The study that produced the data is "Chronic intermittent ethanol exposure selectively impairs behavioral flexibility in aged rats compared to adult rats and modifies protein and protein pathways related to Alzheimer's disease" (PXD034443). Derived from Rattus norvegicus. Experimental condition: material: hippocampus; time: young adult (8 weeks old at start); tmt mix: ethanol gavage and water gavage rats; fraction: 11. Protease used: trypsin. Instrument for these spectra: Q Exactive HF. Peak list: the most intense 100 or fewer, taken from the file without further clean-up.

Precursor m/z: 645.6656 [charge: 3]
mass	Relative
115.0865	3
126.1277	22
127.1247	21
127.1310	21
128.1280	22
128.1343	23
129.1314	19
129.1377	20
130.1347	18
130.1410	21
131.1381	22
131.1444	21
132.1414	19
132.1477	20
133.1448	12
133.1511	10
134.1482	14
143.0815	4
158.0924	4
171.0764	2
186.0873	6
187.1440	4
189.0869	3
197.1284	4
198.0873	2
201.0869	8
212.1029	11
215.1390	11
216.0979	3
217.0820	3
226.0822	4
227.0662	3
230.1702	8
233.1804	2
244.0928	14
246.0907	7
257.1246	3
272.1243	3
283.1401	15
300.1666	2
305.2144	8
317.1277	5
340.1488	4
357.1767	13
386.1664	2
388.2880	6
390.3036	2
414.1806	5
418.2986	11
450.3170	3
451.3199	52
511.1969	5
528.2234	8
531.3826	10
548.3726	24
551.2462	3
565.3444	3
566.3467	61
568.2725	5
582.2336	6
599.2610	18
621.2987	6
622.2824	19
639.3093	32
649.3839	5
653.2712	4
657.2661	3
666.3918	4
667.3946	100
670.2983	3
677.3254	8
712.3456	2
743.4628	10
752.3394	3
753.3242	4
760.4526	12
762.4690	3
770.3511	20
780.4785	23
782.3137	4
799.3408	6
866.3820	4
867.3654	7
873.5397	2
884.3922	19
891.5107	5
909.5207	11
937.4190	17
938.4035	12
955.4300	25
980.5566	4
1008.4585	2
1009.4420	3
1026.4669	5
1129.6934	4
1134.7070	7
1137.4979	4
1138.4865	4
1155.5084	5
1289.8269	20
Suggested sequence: QDLPNAMNAAEITDK[TMTpro] [99%]
Molecular formula: C75[13C]7H136N20[15N]2O29S
Calculated mass: 1933.9740 Da
Error: +0.5 ppm
Explained intensity: 84%
Observed mass: 1933.975 Da
Order not fixed by the main ion series: Q1-D2, P4-N5
Peak labels: 451.3199: y1, 566.3467: y2, 667.3946: y3, 780.4785: y4, 909.5207: y5, 980.5566: y6, 244.0928: b2, 357.1767: b3, 568.2725: b5, 639.3093: b6, 770.3511: b7, 884.3922: b8, 955.4300: b9, 1026.4669: b10, 1155.5084: b11, 649.3839: y3-H2O, 762.4690: y4-H2O, 891.5107: y5-H2O, 226.0822: b2-H2O, 227.0662: b2-NH3, 340.1488: b3-NH3, 551.2462: b5-NH3, 621.2987: b6-H2O, 622.2824: b6-NH3, 752.3394: b7-H2O, 753.3242: b7-NH3, 866.3820: b8-H2O, 867.3654: b8-NH3, 937.4190: b9-H2O, 938.4035: b9-NH3, 1008.4585: b10-H2O, 1009.4420: b10-NH3, 1137.4979: b11-H2O, 1138.4865: b11-NH3, 216.0979: a2, 115.0865: internal AA-CO, 143.0815: internal AA, 158.0924: internal NA-CO, 186.0873: internal NA, 187.1440: internal IT-CO, 189.0869: internal TD-CO, 197.1284: internal IT-H2O, 201.0869: internal AE, 212.1029: internal PN, 215.1390: internal IT, 217.0820: internal TD, 246.0907: internal MN, 257.1246: internal NAA, 272.1243: internal AAE, 283.1401: internal PNA, 317.1277: internal NAM, 386.1664: internal NAAE, 414.1806: internal PNAM, 528.2234: internal PNAMN, 599.2610: internal PNAMNA, 305.2144: whole tag, 126.1277: tag reporter, 127.1247: tag reporter, 127.1310: tag reporter, 128.1280: tag reporter, 128.1343: tag reporter, 129.1314: tag reporter, 129.1377: tag reporter, 130.1347: tag reporter, 130.1410: tag reporter, 131.1381: tag reporter, 131.1444: tag reporter, 132.1414: tag reporter, 132.1477: tag reporter, 133.1448: tag reporter, 133.1511: tag reporter, 134.1482: tag reporter